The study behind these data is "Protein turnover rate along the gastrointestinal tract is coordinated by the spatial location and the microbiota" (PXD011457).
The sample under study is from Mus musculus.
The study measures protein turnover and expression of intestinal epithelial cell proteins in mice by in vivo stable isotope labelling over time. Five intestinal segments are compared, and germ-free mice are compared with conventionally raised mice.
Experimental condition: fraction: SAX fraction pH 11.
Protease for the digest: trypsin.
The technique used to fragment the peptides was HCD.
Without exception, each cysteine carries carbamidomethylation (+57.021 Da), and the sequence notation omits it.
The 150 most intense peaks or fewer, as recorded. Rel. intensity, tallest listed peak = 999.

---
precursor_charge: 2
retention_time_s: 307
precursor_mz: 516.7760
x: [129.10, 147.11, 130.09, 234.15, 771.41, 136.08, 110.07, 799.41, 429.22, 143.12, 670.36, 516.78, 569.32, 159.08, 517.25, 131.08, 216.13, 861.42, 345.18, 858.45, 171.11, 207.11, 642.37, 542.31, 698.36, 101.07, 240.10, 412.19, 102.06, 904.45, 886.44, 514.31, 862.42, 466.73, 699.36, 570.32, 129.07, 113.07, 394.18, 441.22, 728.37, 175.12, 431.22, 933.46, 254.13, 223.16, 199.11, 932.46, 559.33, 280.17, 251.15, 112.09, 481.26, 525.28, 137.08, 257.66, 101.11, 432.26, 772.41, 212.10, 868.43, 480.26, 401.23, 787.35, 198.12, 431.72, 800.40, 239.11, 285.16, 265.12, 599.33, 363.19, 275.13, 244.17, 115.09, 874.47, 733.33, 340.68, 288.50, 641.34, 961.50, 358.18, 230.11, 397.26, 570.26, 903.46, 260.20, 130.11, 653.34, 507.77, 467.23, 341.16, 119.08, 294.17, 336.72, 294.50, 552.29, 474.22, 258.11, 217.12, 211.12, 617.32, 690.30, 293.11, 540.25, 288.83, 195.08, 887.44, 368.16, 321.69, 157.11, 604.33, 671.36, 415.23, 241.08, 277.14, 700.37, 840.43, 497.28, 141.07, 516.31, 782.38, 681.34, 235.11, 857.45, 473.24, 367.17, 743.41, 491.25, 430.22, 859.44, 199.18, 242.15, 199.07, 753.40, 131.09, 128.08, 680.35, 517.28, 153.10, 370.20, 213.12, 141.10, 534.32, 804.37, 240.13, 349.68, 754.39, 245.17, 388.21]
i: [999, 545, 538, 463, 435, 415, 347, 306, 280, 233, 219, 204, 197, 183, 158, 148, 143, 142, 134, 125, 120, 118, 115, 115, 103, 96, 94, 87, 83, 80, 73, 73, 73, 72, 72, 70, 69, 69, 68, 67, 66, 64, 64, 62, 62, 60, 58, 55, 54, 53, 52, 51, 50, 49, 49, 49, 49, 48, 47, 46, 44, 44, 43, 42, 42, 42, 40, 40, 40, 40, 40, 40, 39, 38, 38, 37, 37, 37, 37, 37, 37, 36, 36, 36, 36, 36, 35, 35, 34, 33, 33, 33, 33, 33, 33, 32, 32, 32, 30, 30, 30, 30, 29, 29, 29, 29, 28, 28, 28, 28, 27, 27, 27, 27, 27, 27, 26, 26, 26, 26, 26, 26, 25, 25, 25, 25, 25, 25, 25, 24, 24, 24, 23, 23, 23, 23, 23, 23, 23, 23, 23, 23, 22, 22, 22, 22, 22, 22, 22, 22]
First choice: ASNRIQESK
How sure: confident
Modified residues: none; Elemental formula: C41H73N15O16; Monoisotopic mass: 1031.5360 Da; Explained intensity: 54%; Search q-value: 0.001; Source protein: Desmoplakin (Dsp, E9Q557); Organism: Mus musculus; Neutral mass: 1031.537 Da; Cleavage: one end was not made by the enzyme; Order not fixed by the main ion series: N3-R4
Assignments: 101.07 (immonium Q) | 101.11 (immonium K) | 102.06 (immonium E) | 112.09 (immonium R-NH3) | 129.10 (y1-H2O) | 130.09 (y1-NH3) | 130.11 (y1-H2O isotope) | 131.08 (a2) | 131.09 (y1-NH3 isotope) | 141.07 (b2-H2O) | 147.11 (y1) | 159.08 (b2) | 216.13 (y2-H2O) | 217.12 (y2-NH3) | 234.15 (y2) | 345.18 (y3-H2O) | 358.18 (internal-SNR) | 363.19 (y3) | 401.23 (a4) | 412.19 (b4-NH3) | 429.22 (b4) | 430.22 (b4 isotope) | 473.24 (y4-H2O) | 474.22 (y4-NH3) | 481.26 (y8 2+) | 491.25 (y4) | 507.77 (precursor-H2O 2+) | 514.31 (a5) | 516.78 (precursor 2+) | 517.28 (precursor 2+ isotope) | 525.28 (b5-NH3) | 542.31 (b5) | 604.33 (y5) | 642.37 (a6) | 653.34 (b6-NH3) | 670.36 (b6) | 671.36 (b6 isotope) | 743.41 (y6-NH3) | 771.41 (a7) | 772.41 (a7 isotope) | 782.38 (b7-NH3) | 799.41 (b7) | 800.40 (b7 isotope) | 857.45 (y7-NH3) | 858.45 (a8) | 859.44 (a8 isotope) | 868.43 (b8-H2O) | 874.47 (y7) | 886.44 (b8) | 887.44 (b8 isotope) | 961.50 (y8)